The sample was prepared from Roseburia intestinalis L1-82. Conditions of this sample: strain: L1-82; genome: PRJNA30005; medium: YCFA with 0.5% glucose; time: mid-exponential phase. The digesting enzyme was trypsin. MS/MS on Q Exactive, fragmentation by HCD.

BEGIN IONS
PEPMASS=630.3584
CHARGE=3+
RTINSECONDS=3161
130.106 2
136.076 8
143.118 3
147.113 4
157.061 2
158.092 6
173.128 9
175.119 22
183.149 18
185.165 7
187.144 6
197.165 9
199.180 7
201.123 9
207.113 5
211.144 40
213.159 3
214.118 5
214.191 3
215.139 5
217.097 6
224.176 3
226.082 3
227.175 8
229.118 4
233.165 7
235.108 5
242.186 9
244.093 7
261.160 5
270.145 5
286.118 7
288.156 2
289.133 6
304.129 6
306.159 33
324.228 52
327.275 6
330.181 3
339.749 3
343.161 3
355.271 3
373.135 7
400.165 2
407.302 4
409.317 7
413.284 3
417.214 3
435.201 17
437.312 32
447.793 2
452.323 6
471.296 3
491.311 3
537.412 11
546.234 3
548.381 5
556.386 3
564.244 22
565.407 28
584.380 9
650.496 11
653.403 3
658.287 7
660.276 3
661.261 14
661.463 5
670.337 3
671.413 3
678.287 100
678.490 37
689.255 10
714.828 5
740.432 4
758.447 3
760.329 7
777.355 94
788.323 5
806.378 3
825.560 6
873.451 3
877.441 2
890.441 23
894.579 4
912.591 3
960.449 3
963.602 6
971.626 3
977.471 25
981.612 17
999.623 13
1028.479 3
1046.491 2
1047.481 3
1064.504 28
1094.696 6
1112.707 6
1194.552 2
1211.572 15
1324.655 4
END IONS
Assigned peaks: y1 +R at 175.119, y2 +M at 306.159, y3 +E at 435.201, y4 +E at 564.244, y5 +N at 678.287, y6 +V at 777.355, y7 +L at 890.441, y8 +S at 977.471, y9 +S at 1064.504, y10 +F at 1211.572, y11 +I at 1324.655, b2 +KI at 242.186, b4 +PL at 452.323, b5 +I at 565.407, b6 +I at 678.490, b6(2+) at 339.749, b7 +F at 825.560, b7(2+) at 413.284, b8 +S at 912.591, b9 +S at 999.623, b10 +L at 1112.707, y1-NH3 at 158.092, y2-NH3 at 289.133, y4-H2O at 546.234, y5-H2O at 660.276, y5-NH3 at 661.261, y6-NH3 at 760.329, y8-NH3 at 960.449, y9-H2O at 1046.491, y9-NH3 at 1047.481, y10-NH3 at 1194.552, b2-H2O at 224.176, b5-NH3 at 548.381, b6-NH3 at 661.463, b8-H2O at 894.579, b8-H2O(2+) at 447.793, b9-H2O at 981.612, b9-H2O(2+) at 491.311, b10-H2O at 1094.696, a2 at 214.191, a5 at 537.412, a6 at 650.496, a9 at 971.626, int SL-CO at 173.128, int IP-CO at 183.149, int LV-CO at 185.165, int LI-CO at 199.180, int SL at 201.123, int FS-CO at 207.113, int IP at 211.144, int LV at 213.159, int VN at 214.118, int FS-H2O at 217.097, int NE-H2O at 226.082, int LI at 227.175, int IF-CO at 233.165, int FS at 235.108, int NE at 244.093, int IF at 261.160, int SSL-H2O at 270.145, int SSL at 288.156, int IPL at 324.228, int VNE at 343.161, int NEE at 373.135, int IPLI at 437.312, int PLIIF at 584.380, int PLIIFS at 671.413
Candidate sequences:
1. KIPLIIFSSLVNEEMR (99%)
Chemical formula: C86H145N21O24S | Theoretical neutral mass: 1888.0492 Da | Mass error: +2.2 ppm | Bonds covered: 13 of 15 | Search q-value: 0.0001 | Source protein: Stage 0 sporulation protein A homolog (cheV, C7G6V9) | Residues: 254-269 | Organism: Roseburia intestinalis | Measured neutral mass: 1888.053 Da